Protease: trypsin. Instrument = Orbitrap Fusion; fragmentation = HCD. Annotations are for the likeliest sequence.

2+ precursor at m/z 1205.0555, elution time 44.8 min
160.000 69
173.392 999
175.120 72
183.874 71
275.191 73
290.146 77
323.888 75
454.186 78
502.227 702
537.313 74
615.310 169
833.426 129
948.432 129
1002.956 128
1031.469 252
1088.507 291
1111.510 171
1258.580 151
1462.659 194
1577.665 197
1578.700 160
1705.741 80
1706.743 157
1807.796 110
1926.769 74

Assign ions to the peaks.
y1 = 175.12 | y2 = 290.15 | y4 = 502.23 | y5 = 615.31 | y7 = 833.43 | y8 = 948.43 | y9 = 1111.51 | y10 = 1258.58 | y12 = 1462.66 | y14 = 1705.74 | y17²⁺ = 1002.96 | y18²⁺ = 1031.47 | b15-NH3 = 1706.74

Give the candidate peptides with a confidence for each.
YAIGPTTQDGFFYDFALPDDR, very strong

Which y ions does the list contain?
y1, y2, y4, y5, y7, y8, y9, y10, y12, y14, y17 and y18.

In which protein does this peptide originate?
Threonine--tRNA ligase (thrZ, A0A0D8FXE8), residues 87 to 107.

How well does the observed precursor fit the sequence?
The theoretical m/z is 1205.0553, which gives an error of +0.1 ppm.